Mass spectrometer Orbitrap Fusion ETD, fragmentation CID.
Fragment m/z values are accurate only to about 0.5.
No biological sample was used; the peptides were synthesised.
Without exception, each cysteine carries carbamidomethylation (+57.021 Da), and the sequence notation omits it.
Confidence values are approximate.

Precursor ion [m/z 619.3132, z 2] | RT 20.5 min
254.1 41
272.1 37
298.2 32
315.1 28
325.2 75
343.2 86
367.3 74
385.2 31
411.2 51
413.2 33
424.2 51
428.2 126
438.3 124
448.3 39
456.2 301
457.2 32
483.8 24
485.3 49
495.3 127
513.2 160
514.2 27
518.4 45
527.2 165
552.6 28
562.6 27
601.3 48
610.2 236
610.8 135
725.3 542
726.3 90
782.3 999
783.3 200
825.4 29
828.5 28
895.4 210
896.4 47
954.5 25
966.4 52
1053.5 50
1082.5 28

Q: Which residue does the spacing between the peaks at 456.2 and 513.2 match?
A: Peak-to-peak difference 57.0; matches glycine (G), residue mass 57.0.

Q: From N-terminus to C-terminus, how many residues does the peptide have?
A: The peptide has 12 residues.

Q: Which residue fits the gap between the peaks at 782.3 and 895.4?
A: The two peaks differ by 113.1; this matches leucine or isoleucine (L/I), residue mass 113.1.

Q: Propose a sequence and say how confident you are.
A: LASALGPSQEQH
Conf.: 0.99

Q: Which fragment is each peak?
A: b3-H2O (254.1) | b3 (272.1) | a4 (315.1) | b4-H2O (325.2) | b4 (343.2) | y3 (413.2) | a5 (428.2) | b5-H2O (438.3) | y8 2+ (448.3) | b5 (456.2) | b5 isotope (457.2) | y9 2+ (483.8) | a6 (485.3) | b6-H2O (495.3) | b6 (513.2) | b6 isotope (514.2) | y10 2+ (527.2) | y6 (725.3) | y6 isotope (726.3) | y7 (782.3) | y7 isotope (783.3) | b9 (825.4) | y8 (895.4) | y8 isotope (896.4) | b10 (954.5) | y9 (966.4) | y10 (1053.5) | b11 (1082.5)

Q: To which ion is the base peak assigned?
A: The peak at m/z 782.3 belongs to y7, i.e. the last 7 residues (GPSQEQH), charge 1+.

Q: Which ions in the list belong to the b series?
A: b3, b4, b5, b6, b9, b10 and b11.

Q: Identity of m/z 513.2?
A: The m/z 513.2 peak is b6, meaning the first 6 residues (LASALG), charge 1+.

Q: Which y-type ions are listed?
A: y3, y6, y7, y8, y9 and y10.